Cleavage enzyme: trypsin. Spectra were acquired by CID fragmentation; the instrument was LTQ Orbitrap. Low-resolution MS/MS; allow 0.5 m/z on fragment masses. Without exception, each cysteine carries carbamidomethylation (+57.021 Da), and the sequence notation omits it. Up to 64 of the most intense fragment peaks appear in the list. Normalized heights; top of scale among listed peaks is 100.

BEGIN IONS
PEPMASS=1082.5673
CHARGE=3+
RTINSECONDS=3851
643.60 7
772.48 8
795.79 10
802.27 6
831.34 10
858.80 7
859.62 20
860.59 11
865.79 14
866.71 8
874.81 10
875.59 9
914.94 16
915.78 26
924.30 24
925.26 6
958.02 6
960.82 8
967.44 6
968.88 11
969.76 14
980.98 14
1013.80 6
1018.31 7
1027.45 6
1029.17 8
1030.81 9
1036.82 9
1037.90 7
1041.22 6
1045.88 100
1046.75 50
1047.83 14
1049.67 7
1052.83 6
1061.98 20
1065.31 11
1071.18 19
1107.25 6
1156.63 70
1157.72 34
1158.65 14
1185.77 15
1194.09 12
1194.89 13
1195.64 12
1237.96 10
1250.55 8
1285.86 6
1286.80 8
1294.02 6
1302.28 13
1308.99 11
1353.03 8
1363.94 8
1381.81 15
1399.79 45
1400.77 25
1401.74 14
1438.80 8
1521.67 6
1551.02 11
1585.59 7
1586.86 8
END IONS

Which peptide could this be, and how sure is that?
{"ILDPSSHPLSFNPALASVNEPTVSETGPQLK": "90%"}

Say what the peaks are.
772.48 = y7, 859.62 = y8, 1156.63 = y11, 1285.86 = y12, 1399.79 = y13, 969.76 = y19 2+, 795.79 = b15 2+, 831.34 = b16 2+, 874.81 = b17 2+, 924.30 = b18 2+, 980.98 = b19 2+, 1045.88 = b20 2+, 1194.09 = b23 2+, 1237.96 = b24 2+, 1302.28 = b25 2+, 1353.03 = b26 2+, 865.79 = b17-H2O 2+, 1036.82 = b20-H2O 2+, 960.82 = b9 or y19-H2O 2+, 1308.99 = b12 or y25-NH3 2+, 860.59 = y8 iso1, 1157.72 = y11 iso1, 1400.77 = y13 iso1

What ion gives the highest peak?
Peak at m/z 1045.88, assigned b20 2+: the first 20 residues (ILDPSSHPLSFNPALASVNE), charge 2+.

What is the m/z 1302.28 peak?
m/z 1302.28 is due to b25 2+, that is, the first 25 residues (ILDPSSHPLSFNPALASVNEPTVSE), charge 2+.

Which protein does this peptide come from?
Zinc finger FYVE domain-containing protein (Zfyve9, A2A8R0), residues 39 to 69.

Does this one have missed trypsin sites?
It has none.